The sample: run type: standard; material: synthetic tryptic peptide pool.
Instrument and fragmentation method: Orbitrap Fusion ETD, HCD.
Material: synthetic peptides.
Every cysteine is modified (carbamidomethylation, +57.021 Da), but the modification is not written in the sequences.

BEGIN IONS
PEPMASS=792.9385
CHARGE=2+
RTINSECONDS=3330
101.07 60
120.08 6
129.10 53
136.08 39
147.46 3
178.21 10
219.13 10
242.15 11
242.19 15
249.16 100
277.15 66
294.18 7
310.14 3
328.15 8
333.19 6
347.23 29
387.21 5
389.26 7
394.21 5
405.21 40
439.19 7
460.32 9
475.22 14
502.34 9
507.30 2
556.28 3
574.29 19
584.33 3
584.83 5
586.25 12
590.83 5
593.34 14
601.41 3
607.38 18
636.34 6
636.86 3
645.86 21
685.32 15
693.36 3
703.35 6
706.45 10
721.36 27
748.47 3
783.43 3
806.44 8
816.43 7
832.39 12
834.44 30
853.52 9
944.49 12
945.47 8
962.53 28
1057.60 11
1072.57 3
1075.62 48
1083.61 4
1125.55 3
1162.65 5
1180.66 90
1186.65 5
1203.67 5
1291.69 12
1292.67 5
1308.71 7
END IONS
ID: YLQPTEFVFLKIS (99%)
Calculated mass: 1583.8599 Da; Mass error: +1.6 ppm; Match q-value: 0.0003; Precursor neutral mass: 1583.862 Da
Labelled peaks:
  249.16 a2
  1180.66 y10
  277.15 b2
  101.07 imm(Q)
  405.21 b3
  136.08 imm(Y)
  347.23 y3
  721.36 int. PTEFVF
  645.86 y11-H2O^2
  574.29 int. PTEFV
  607.38 y5
  242.19 int. LK
  475.22 int. PTEF
  1291.69 y11-NH3
  242.15 int. LQ
  219.13 y2
  706.45 y6
  460.32 y4
  853.52 y7
  502.34 int. FLKI
  328.15 int. PTE
  389.26 int. FLK
  1308.71 y11
  120.08 imm(F)
  1162.65 y10-H2O
  590.83 y10^2
  387.21 b3-H2O
  394.21 int. FVF
  1083.61 y9
  1125.55 b9
  310.14 int. PTE-H2O
  507.30 int. FVFL